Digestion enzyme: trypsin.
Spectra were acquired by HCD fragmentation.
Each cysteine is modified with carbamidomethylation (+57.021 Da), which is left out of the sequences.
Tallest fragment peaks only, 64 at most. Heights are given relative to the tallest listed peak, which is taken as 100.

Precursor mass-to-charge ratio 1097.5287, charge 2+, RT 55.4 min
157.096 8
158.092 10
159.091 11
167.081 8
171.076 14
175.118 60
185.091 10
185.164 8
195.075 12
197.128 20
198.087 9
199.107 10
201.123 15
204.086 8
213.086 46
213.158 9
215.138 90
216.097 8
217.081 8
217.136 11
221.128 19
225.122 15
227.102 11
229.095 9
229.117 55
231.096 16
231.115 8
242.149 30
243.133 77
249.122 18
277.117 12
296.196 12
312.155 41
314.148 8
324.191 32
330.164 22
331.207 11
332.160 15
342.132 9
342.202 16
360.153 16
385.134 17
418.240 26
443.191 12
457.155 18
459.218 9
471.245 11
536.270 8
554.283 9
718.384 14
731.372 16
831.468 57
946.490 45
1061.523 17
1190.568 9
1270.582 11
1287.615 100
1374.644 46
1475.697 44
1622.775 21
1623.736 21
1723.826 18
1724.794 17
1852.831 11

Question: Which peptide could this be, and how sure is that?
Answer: EIVETFTSPEDDLSNVSGVR (99%)

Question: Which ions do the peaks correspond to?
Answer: 1287.615 y12; 215.138 a2; 243.133 b2; 175.118 y1; 831.468 y8; 229.117 int VE; 213.086 int ET-H2O; 1374.644 y13; 946.490 y9; 1475.697 y14; 312.155 int VET-H2O; 324.191 b3-H2O; 418.240 y4; 330.164 int VET; 1622.775 y15; 221.128 int TF-CO; 249.122 int TF; 457.155 int PEDD; 1723.826 y16; 1061.523 y10; 342.202 b3; 231.096 int ET; 225.122 b2-H2O; 201.123 int LS; 718.384 y7; 227.102 int PE; 471.245 b4; 1270.582 y12-NH3; 331.207 y3; 199.107 int PE-CO; 158.092 y1-NH3; 185.091 int SP; 1190.568 y11; 213.158 int IV; 342.132 int PED; 554.283 b5-H2O; 231.115 int TF-H2O; 185.164 int IV-CO; 157.096 int GV; 167.081 int SP-H2O

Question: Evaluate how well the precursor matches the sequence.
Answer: Calculation gives m/z 1097.5291, hence an error of -0.4 ppm.